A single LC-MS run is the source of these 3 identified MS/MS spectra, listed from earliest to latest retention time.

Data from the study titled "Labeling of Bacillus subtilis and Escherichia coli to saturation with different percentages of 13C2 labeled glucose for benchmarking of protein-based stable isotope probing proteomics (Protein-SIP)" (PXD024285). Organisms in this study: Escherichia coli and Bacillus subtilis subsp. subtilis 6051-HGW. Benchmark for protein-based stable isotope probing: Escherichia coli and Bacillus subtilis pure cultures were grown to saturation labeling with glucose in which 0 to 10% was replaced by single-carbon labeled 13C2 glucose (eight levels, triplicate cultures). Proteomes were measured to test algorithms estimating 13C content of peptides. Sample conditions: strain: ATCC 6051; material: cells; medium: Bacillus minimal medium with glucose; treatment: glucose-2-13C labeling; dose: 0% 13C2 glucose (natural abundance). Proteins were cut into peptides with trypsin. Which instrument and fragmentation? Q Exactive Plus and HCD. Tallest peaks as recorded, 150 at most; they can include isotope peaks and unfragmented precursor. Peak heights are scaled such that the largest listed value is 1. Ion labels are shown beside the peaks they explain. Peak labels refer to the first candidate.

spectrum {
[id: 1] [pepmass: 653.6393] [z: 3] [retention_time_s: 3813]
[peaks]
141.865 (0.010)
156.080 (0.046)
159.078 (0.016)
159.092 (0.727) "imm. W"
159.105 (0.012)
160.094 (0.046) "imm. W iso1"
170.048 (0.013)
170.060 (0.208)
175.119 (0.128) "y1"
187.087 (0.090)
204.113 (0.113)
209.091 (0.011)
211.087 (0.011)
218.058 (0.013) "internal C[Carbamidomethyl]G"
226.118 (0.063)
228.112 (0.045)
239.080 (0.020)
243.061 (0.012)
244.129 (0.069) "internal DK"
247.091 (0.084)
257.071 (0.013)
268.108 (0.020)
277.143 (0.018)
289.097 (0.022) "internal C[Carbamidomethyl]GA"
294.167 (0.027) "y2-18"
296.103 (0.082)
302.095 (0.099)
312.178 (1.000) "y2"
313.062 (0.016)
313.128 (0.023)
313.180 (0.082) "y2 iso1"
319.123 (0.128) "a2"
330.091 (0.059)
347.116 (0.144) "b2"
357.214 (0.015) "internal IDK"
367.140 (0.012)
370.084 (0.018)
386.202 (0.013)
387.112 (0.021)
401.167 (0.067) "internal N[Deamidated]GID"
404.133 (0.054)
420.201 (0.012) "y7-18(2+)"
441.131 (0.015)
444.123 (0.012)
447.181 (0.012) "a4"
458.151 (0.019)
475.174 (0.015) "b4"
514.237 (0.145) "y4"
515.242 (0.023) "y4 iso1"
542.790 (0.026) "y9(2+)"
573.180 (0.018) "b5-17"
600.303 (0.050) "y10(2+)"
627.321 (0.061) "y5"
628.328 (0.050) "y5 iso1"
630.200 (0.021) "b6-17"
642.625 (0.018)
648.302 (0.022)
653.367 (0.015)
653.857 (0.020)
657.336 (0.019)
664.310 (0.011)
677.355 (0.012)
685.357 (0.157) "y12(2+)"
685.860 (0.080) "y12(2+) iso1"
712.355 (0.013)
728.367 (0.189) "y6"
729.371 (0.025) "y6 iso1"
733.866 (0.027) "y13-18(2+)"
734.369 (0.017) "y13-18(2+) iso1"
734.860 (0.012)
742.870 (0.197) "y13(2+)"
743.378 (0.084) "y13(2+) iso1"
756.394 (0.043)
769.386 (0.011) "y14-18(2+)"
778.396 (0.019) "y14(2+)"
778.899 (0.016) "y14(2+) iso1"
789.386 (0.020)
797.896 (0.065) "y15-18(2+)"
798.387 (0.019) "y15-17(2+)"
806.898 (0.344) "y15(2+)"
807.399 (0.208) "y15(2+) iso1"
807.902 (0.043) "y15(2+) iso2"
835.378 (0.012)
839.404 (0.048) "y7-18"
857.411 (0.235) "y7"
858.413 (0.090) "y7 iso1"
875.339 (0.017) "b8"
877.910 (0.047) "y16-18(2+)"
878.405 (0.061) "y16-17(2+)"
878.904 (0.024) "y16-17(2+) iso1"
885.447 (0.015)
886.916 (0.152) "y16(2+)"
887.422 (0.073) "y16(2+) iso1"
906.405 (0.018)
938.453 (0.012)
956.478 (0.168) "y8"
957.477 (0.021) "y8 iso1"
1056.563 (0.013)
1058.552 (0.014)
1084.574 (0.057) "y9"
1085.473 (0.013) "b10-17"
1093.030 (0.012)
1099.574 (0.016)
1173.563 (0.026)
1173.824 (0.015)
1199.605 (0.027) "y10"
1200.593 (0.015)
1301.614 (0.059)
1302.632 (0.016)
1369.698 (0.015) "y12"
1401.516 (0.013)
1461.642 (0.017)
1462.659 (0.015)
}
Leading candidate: WC[Carbamidomethyl]GAN[Deamidated]GIDKVETLSDHR [0.99]

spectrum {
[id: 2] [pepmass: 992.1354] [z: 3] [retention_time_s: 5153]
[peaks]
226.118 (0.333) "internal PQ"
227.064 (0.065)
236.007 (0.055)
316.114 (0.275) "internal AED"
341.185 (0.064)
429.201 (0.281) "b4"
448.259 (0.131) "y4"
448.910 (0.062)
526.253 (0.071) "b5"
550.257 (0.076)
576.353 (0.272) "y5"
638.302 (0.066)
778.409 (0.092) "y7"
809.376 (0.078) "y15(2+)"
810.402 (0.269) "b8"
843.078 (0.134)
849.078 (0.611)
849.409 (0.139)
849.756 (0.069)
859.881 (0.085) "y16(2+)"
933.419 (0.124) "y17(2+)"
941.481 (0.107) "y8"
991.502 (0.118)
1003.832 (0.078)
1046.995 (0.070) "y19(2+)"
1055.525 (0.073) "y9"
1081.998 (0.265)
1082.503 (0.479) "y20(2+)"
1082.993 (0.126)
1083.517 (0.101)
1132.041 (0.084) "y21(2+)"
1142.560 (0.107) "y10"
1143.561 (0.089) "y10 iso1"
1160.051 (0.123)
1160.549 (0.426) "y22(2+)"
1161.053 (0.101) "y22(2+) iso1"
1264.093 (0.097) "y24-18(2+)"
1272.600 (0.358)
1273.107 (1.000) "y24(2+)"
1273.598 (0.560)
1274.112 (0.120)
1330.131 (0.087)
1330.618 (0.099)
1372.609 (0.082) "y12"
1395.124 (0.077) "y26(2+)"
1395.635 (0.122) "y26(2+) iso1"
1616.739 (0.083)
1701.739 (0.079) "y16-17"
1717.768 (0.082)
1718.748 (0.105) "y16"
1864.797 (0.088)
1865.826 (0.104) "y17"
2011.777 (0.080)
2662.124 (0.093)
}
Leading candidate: IAEDPQGVANLFTSGTN[Deamidated]DSNYSDKGIMK with an M+1 precursor [0.90]

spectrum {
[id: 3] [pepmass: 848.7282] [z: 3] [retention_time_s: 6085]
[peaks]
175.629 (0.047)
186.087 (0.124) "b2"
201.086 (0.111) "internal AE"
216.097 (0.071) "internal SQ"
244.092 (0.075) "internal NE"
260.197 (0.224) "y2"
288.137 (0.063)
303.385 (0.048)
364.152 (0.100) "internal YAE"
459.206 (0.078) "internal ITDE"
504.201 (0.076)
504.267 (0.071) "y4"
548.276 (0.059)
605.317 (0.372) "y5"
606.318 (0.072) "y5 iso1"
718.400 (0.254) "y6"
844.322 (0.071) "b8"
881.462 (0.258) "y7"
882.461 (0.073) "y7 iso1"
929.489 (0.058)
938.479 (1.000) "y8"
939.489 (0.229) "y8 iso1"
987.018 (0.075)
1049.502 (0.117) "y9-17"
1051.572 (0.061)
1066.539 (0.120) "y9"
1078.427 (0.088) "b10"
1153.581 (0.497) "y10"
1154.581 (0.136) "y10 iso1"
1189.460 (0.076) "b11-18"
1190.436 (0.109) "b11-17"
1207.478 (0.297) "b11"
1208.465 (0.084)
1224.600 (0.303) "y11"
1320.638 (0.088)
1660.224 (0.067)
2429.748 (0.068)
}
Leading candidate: ANEN[Deamidated]GEEVYAELASQGYITDEIK [0.90]